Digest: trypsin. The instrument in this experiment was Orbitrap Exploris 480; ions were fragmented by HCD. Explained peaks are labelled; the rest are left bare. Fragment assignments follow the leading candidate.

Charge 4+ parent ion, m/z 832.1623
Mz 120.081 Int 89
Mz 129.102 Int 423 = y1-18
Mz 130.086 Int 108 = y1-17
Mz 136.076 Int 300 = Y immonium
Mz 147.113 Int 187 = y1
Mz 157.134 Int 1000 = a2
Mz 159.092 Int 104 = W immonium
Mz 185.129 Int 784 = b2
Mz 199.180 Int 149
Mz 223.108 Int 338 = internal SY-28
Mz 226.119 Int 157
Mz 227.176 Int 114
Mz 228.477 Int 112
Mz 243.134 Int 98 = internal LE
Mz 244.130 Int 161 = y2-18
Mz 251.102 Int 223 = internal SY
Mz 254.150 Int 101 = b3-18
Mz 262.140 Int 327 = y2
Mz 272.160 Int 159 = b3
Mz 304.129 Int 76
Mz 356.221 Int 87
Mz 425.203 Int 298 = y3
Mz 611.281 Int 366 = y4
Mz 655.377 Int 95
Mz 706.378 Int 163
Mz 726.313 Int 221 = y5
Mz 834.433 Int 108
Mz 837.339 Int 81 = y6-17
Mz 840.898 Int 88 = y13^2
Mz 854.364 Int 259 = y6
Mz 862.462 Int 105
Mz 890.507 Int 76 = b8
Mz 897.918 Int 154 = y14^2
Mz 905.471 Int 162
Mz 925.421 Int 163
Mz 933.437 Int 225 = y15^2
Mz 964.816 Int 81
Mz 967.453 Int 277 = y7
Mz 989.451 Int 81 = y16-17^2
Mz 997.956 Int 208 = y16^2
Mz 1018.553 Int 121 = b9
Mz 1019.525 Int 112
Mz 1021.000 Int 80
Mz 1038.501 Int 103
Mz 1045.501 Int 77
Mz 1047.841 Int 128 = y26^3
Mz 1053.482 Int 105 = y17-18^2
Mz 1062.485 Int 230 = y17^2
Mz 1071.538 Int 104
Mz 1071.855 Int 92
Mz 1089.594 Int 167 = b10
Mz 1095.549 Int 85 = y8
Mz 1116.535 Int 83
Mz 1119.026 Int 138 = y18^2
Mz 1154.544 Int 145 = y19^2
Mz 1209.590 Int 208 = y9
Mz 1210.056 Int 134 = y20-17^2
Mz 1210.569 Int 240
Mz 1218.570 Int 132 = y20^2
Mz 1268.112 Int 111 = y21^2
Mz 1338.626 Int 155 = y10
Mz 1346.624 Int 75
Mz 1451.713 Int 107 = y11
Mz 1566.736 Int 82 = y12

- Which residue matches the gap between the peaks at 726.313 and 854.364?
  The observed gap, 128.051, agrees with the residue mass of glutamine (Q), 128.059.

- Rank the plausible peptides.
  1. LASYLDKVQALEEANNDLENKIQDWYDK: 0.99

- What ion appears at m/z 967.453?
  What appears at m/z 967.453 is y7, namely the last 7 residues (IQDWYDK), charge 1+.

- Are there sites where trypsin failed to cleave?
  2, after K7 and K21.